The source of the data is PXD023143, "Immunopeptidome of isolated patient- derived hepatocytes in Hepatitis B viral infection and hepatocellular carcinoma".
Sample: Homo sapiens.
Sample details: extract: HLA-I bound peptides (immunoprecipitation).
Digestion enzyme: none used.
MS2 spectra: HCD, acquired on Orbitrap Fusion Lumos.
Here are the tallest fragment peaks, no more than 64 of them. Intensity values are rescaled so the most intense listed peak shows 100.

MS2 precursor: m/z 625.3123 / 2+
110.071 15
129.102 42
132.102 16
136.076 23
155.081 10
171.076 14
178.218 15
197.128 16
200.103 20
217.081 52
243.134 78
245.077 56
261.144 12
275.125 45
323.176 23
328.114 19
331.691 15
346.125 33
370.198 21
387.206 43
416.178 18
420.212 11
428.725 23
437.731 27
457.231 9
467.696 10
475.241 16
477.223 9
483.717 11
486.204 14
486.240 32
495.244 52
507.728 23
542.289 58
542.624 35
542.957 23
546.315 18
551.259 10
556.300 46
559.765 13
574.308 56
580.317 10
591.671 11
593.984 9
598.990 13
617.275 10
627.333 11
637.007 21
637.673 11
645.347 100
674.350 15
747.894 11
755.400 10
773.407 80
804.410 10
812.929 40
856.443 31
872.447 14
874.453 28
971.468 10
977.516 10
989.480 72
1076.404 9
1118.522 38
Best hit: HHISVAQTDEL (secure, 99%)
Modified residues: none
Elemental formula: C53H84N16O19
Monoisotopic mass: 1248.6099 Da
Error: +0.1 ppm
Stretches of unproven order: I3-S4
Peak assignments:
- immonium H, 110.071
- y1, 132.102
- internal-AQ, 200.103
- internal-TD, 217.081
- y2-H2O, 243.134
- internal-DE, 245.077
- y2, 261.144
- b2, 275.125
- b6^2, 323.176
- internal-TDE-H2O, 328.114
- internal-TDE, 346.125
- b3-H2O, 370.198
- b7^2, 387.206
- internal-AQTD, 416.178
- b8-H2O^2, 428.725
- b8^2, 437.731
- b4-H2O, 457.231
- b4, 475.241
- y4, 477.223
- b9-H2O^2, 486.240
- b9^2, 495.244
- a5, 546.315
- b5-H2O, 556.300
- b10^2, 559.765
- b5, 574.308
- b6-H2O, 627.333
- b6, 645.347
- b7-H2O, 755.400
- b7, 773.407
- b8-H2O, 856.443
- b8, 874.453
- b9-H2O, 971.468
- b9, 989.480
- b10, 1118.522